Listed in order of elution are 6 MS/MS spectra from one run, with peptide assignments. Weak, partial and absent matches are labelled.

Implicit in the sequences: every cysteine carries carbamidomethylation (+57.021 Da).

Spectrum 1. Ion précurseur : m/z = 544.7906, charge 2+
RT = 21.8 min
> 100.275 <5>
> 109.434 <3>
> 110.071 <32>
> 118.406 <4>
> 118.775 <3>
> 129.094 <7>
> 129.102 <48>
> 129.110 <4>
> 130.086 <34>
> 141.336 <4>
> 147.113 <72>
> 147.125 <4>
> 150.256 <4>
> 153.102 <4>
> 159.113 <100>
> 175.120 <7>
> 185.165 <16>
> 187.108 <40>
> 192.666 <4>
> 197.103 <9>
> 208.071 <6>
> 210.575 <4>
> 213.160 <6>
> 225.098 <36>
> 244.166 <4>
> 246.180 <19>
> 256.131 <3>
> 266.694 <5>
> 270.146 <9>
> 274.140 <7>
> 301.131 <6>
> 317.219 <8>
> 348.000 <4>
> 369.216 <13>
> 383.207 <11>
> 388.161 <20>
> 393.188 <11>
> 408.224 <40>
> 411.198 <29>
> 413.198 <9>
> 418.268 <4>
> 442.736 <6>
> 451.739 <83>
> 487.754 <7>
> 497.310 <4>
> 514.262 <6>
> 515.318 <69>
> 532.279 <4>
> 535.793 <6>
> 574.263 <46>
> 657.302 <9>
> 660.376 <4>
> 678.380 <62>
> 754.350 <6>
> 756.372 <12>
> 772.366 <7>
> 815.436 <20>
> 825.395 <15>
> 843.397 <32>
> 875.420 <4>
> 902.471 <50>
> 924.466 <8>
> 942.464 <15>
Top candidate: SVSHYPTAVK
Reliability: 0.99
Runners-up: n/a
Precursor mass error: +0.4 ppm
Annotated peaks:
159.113 a2
451.739 y8 2+
147.113 y1
515.318 y5
678.380 y6
902.471 y8
129.102 y1-H2O
574.263 b5
408.224 y7 2+
187.108 b2
225.098 int(SH)
130.086 y1-NH3
110.071 H immonium
843.397 b8
411.198 b4
815.436 y7
388.161 int(SHY)
246.180 y2
942.464 b9
825.395 b8-H2O
369.216 int(PTAV)
393.188 b4-H2O
413.198 b8-H2O 2+
197.103 int(SH-CO)
270.146 int(PTA)
317.219 y3
924.466 b9-H2O
274.140 b3
772.366 b7
442.736 y8-H2O 2+
301.131 int(HY)
754.350 b7-H2O
418.268 y4
497.310 y5-H2O
660.376 y6-H2O
256.131 b3-H2O

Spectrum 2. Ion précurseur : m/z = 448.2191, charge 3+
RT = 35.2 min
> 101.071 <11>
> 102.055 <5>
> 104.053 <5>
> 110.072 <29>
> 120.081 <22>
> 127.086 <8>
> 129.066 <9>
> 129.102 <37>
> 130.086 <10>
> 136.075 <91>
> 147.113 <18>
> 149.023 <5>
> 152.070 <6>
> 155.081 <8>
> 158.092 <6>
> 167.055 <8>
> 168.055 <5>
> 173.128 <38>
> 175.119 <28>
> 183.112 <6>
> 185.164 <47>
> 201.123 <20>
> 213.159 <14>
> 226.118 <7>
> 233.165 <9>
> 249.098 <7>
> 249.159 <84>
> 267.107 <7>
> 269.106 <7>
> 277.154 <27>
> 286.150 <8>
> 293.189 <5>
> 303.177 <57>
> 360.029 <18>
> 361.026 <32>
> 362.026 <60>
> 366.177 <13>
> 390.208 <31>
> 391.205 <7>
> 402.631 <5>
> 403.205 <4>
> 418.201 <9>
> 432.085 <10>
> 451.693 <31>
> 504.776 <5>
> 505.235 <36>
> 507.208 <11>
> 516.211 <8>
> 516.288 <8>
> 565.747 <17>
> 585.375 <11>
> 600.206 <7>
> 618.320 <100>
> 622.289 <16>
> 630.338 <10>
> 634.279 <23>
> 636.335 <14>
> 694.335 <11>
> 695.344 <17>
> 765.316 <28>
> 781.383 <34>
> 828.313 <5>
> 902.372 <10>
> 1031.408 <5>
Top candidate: VLVEHMTDDQR
Reliability: 0.99
Runners-up: n/a
Precursor mass error: +0.6 ppm
Annotated peaks:
303.177 y2
185.164 a2
451.693 y7 2+
110.072 H immonium
175.119 y1
765.316 y6
634.279 y5
565.747 y9 2+
622.289 y10 2+
213.159 b2
366.177 int(VEH)
101.071 Q immonium
507.208 y8-H2O 2+
902.372 y7
418.201 y3
286.150 y2-NH3
516.211 y8 2+
158.092 y1-NH3
1031.408 y8
102.055 E immonium
104.053 M immonium

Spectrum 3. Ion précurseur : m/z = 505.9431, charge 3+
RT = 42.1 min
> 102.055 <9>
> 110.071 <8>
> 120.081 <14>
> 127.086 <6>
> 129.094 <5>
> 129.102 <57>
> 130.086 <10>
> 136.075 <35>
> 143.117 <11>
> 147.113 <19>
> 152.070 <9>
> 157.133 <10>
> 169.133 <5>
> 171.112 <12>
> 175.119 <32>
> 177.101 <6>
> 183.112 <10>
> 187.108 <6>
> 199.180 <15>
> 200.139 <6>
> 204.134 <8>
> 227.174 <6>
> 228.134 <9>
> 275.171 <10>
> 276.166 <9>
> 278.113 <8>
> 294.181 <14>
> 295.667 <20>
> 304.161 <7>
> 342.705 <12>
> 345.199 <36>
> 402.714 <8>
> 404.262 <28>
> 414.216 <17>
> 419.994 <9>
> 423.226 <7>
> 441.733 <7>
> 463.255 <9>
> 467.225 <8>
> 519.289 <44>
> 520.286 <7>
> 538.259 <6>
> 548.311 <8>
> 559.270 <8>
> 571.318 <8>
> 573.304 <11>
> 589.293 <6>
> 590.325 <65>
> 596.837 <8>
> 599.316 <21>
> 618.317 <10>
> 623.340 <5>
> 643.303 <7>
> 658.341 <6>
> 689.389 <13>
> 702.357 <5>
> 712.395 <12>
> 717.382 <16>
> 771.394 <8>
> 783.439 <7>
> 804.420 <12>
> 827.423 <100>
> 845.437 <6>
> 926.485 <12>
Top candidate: ALREELDVADKTR
Reliability: 0.99
Runners-up: n/a
Precursor mass error: +1.4 ppm
Annotated peaks:
827.423 b7
590.325 y5
519.289 y4
345.199 y6 2+
175.119 y1
404.262 y3
599.316 b5
295.667 y5 2+
414.216 b7 2+
689.389 y6
804.420 y7
712.395 b6
926.485 b8
171.112 int(VA)
143.117 int(VA-CO)
573.304 y5-NH3
157.133 a2
276.166 y2
102.055 E immonium
402.714 y7 2+
571.318 a5

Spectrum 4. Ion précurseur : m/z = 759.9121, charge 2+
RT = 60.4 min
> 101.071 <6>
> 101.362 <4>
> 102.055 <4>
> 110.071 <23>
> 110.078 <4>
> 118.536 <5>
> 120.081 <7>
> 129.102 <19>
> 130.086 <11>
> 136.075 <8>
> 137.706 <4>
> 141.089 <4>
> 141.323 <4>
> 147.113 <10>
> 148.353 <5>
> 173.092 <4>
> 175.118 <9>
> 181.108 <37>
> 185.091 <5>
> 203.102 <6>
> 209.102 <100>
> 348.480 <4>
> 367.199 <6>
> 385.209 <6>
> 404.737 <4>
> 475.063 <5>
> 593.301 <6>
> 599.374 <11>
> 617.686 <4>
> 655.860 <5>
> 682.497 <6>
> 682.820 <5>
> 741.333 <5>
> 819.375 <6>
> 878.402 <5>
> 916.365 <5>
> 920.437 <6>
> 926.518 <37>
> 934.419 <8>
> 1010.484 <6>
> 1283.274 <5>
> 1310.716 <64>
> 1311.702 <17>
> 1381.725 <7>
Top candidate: HAPTSVPETPELLK
Reliability: 0.90
Runners-up: n/a
Precursor mass error: +0.5 ppm
Annotated peaks:
209.102 b2
1310.716 y12
926.518 y8
181.108 a2
110.071 H immonium
129.102 y1-H2O
130.086 y1-NH3
599.374 y5
147.113 y1
920.437 b9
593.301 b6
385.209 int(PTSV)
655.860 y12 2+
102.055 E immonium

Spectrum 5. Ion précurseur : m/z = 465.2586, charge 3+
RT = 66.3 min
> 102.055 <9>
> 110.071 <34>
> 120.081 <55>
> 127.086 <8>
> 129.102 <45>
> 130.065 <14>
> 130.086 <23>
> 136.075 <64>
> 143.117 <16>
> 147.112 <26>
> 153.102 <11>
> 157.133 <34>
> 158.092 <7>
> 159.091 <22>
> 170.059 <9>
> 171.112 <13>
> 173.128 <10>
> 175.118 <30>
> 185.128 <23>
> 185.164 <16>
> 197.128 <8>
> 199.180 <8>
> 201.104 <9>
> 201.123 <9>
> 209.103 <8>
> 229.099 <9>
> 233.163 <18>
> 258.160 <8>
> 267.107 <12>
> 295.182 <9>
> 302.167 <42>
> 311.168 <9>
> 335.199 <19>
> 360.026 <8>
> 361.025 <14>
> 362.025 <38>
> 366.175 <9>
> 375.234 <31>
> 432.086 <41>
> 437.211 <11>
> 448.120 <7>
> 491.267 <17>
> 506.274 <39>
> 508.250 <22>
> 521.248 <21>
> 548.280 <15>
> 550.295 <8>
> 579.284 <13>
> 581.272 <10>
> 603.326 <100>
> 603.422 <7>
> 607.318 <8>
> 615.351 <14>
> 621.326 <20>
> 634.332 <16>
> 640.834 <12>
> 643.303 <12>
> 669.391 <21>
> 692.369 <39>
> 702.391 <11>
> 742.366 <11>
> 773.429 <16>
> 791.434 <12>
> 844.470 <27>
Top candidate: LAVEHAAVPMLSR
Reliability: 0.99
Runners-up: n/a
Precursor mass error: -0.6 ppm
Annotated peaks:
603.326 y5
302.167 y5 2+
692.369 b7
506.274 y4
110.071 H immonium
157.133 a2
375.234 y3
175.118 y1
844.470 y8
185.128 b2
491.267 y9 2+
773.429 y7
143.117 int(AV-CO)
171.112 int(AV)
640.834 y12 2+
791.434 b8
267.107 int(EH)
702.391 y6
437.211 int(AVEH)
173.128 int(LS-CO)
229.099 int(PM)
201.123 int(LS)
201.104 int(PM-CO)
102.055 E immonium
366.175 int(VEH)
311.168 b6 2+
197.128 int(VP)
209.103 int(HA)
550.295 b5
158.092 y1-NH3

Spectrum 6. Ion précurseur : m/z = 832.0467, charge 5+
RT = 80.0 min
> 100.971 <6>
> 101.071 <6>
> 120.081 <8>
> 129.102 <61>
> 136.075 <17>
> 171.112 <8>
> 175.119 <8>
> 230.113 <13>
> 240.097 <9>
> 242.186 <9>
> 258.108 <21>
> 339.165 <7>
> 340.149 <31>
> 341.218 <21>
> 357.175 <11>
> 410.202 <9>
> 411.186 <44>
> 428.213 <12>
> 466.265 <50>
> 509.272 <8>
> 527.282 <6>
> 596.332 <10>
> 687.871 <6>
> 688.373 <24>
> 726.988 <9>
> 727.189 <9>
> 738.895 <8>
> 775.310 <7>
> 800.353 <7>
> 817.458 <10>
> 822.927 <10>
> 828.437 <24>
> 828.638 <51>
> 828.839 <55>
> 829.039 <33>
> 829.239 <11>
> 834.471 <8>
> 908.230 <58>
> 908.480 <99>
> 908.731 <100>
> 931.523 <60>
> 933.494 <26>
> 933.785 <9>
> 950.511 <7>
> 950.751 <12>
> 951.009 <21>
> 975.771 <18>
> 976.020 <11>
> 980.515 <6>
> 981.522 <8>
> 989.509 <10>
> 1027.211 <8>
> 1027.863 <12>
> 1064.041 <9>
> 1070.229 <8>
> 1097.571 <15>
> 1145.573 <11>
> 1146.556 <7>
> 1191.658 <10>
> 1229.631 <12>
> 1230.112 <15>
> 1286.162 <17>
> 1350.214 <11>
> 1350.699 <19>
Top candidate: QEVAVPETTEELTRPSRPLSPYTAYPALKPPTPPTPPK
Reliability: 0.60
Runners-up: n/a
Annotated peaks:
129.102 y1-H2O
931.523 y9
828.839 precursor-NH3 5+ isotope
828.638 precursor-NH3 5+
466.265 y9 2+
411.186 b4-NH3
829.039 precursor-NH3 5+ 2nd isotope
340.149 b3-NH3
828.437 precursor-H2O 5+
258.108 b2
341.218 y3
136.075 Y immonium
230.113 a2
428.213 b4
829.239 precursor-NH3 5+ 3rd isotope
357.175 b3
240.097 b2-H2O
410.202 b4-H2O
509.272 b5-H2O
171.112 y3 2+
834.471 y8
339.165 b3-H2O
527.282 b5
101.071 a1

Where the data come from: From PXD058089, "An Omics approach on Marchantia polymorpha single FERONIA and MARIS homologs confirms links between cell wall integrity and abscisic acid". The biological source of the sample is Marchantia polymorpha. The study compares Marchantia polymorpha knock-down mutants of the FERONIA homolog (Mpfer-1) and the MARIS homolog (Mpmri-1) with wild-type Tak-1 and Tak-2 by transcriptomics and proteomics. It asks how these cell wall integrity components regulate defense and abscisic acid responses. Sample details: run type: fraction series; material: thallus with rhizoids; pooled conditions: Tak-1, Tak-2, Mpfer-1, Mpmri-1; extract: strong cation exchange fractionation; fraction: SCX fraction 8. Digest: trypsin. Spectra were recorded on Q Exactive Plus using HCD fragmentation.